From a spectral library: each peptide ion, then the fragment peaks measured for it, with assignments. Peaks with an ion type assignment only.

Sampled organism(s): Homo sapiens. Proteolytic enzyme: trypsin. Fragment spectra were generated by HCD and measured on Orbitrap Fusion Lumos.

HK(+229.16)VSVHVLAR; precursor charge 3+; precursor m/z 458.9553
230.170 : 100 [tag ion]
175.119 : 81 [y1]
110.071 : 44 [imm(H)]
248.166 : 18 [b2 2+]
158.092 : 17 [y1-NH3]
781.468 : 15 [y7]
595.368 : 13 [y5]
880.533 : 13 [y8]
359.243 : 10 [y3]
332.211 : 8 [b4-H2O 2+]
619.407 : 8 [y9 2+]
298.188 : 7 [y5 2+]
112.087 : 5 [imm(R-NH3)]
453.279 : 5 [precursor-NH3 3+]
Probability correct: 99%

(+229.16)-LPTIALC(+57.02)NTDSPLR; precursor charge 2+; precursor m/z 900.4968
1457.737 : 100 [y13]
230.170 : 90 [tag ion]
343.255 : 69 [b1]
472.288 : 64 [y4]
315.260 : 57 [a1]
1146.553 : 21 [y10]
725.475 : 14 [b5]
175.118 : 12 [y1]
962.437 : 11 [y8]
1075.521 : 11 [y9]
1328.700 : 11 [b10]
654.438 : 10 [b4]
541.355 : 8 [b3]
368.231 : 8 [y3-NH3]
1259.643 : 8 [y11]
838.557 : 7 [b6]
802.408 : 6 [y7]
181.097 : 6 [PT-H2O internal]
1360.691 : 6 [y12]
385.256 : 6 [y3]
199.108 : 5 [PT internal]
1439.739 : 5 [y13-H2O]
587.320 : 5 [y5]
1440.714 : 3 [y13-NH3]
455.262 : 3 [y4-NH3]
688.362 : 3 [y6]
383.230 : 3 [PTIA internal]
Probability correct: 99%

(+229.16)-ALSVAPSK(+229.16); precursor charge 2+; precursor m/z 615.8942
560.360 : 100 [y3]
230.170 : 65 [tag ion]
631.398 : 59 [y4]
671.429 : 58 [b5]
501.323 : 54 [b3]
301.207 : 50 [b1]
600.391 : 40 [b4]
817.496 : 33 [y6]
414.292 : 32 [b2]
930.580 : 21 [y7]
376.276 : 21 [y1]
273.212 : 19 [a1]
730.464 : 16 [y5]
572.398 : 15 [a4]
582.381 : 13 [b4-H2O]
386.296 : 10 [a2]
606.887 : 10 [precursor-H2O 2+]
473.328 : 7 [a3]
483.313 : 7 [b3-H2O]
463.309 : 6 [y2]
643.431 : 5 [a5]
201.123 : 3 [LS internal]
855.515 : 3 [b7]
173.128 : 2 [LS-CO internal]
542.350 : 2 [y3-H2O]
Probability correct: 99%